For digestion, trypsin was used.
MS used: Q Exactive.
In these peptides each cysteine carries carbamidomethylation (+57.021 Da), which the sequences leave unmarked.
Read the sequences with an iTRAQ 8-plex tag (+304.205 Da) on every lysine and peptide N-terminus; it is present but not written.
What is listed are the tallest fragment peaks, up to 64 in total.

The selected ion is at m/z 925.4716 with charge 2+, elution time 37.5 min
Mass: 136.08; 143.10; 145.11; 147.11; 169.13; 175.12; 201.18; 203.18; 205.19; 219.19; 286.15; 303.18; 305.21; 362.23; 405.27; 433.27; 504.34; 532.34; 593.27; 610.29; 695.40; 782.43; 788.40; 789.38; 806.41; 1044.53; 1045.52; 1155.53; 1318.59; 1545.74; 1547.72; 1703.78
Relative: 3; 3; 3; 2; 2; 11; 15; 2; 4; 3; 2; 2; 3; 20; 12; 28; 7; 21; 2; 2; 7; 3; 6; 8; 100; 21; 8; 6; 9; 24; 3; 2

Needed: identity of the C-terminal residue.
R, that is, arginine.

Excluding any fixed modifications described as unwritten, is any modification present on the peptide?
None to report.

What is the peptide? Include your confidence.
{"GAVYSFDPVGSYQR": 0.99}

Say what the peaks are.
136.08 = imm Y | 175.12 = y1 | 286.15 = y2-NH3 | 303.18 = y2 | 305.21 = tag ion | 362.23 = b1 | 405.27 = a2 | 433.27 = b2 | 504.34 = a3 | 532.34 = b3 | 593.27 = y5-NH3 | 610.29 = y5 | 695.40 = b4 | 782.43 = b5 | 788.40 = y7-H2O | 789.38 = y7-NH3 | 806.41 = y7 | 1044.53 = b7 | 1155.53 = y10 | 1318.59 = y11

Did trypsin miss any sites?
No missed sites.